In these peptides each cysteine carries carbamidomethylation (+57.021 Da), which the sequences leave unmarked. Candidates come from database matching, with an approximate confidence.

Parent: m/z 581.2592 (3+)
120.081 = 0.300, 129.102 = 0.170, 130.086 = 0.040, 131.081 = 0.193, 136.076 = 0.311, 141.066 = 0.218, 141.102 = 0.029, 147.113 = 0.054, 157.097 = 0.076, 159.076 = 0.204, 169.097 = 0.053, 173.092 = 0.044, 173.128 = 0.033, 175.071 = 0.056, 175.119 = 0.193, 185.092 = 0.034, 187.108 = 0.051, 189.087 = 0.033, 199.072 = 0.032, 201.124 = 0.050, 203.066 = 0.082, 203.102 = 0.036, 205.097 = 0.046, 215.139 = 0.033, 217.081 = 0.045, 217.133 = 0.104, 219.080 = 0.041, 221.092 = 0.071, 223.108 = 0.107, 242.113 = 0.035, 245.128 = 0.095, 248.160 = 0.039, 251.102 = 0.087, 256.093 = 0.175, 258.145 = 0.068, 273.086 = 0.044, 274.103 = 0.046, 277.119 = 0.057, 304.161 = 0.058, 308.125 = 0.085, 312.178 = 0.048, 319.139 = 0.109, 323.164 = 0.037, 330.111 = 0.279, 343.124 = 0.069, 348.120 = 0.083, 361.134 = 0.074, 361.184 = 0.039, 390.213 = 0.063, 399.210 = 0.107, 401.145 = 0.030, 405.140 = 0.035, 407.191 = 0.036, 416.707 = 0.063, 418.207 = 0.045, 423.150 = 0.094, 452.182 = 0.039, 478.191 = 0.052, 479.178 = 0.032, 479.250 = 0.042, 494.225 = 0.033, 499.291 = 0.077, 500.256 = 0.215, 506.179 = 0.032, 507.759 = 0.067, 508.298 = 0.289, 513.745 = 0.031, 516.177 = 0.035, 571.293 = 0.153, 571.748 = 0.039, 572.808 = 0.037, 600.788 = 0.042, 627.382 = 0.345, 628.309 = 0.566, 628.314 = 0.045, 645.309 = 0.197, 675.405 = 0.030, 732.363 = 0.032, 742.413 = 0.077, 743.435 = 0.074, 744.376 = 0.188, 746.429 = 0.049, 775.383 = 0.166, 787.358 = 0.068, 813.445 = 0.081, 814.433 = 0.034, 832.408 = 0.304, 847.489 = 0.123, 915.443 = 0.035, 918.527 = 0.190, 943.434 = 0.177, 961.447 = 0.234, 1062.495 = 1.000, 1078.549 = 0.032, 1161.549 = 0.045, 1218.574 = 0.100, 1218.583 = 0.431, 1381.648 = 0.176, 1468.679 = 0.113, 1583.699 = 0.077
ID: GTDSYGVTT[Formyl]GFGATSHR
Match confidence: 0.85
Molecular formula: C73H108N22O28; Calculated monoisotopic mass: 1740.7703 Da; Bond coverage: 14 of 16; Precursor neutral mass: 1740.756 Da
Marked peaks: 175.119 = y1+ +R, 312.178 = y2+ +H, 399.210 = y3+ +S, 500.256 = y4+ +T, 571.293 = y5+ +A, 628.314 = y6+ +G, 775.383 = y7+ +F, 832.408 = y8+ +G, 416.707 = y8++, 961.447 = y9+ +T[Formyl], 1062.495 = y10+ +T, 1218.583 = y12+ +GV, 1381.648 = y13+ +Y, 1468.679 = y14+ +S, 1583.699 = y15+ +D, 159.076 = b2+ +GT, 274.103 = b3+ +D, 361.134 = b4+ +S, 943.434 = y9-H2O+, 600.788 = y12-H2O++, 141.066 = b2-H2O+, 256.093 = b3-H2O+, 343.124 = b4-H2O+, 131.081 = a2+, 129.102 = int(GV-CO), 157.097 = int(GV), 173.092 = int(AT), 173.128 = int(VT-CO), 175.071 = int(DS-CO), 189.087 = int(TS), 199.072 = int(TD-H2O), 201.124 = int(VT), 203.066 = int(DS), 205.097 = int(GF), 217.081 = int(TD), 221.092 = int(YG), 223.108 = int(SY-CO), 251.102 = int(SY), 258.145 = int(GVT), 308.125 = int(SYG), 407.191 = int(SYGV), 423.150 = int(DSYG), 120.081 = Imm-F, 136.076 = Imm-Y

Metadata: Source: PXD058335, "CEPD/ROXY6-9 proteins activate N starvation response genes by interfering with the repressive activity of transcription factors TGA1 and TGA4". Sample species: Arabidopsis thaliana. The sample: strain: Col-0; material: root; treatment: biotin 150 µM, 1 h; extract: streptavidin pull-down of biotinylated proteins. The proteins were cleaved with trypsin. For these measurements the instrument was Q Exactive HF. Note that fragments of known charge are reported as if singly charged.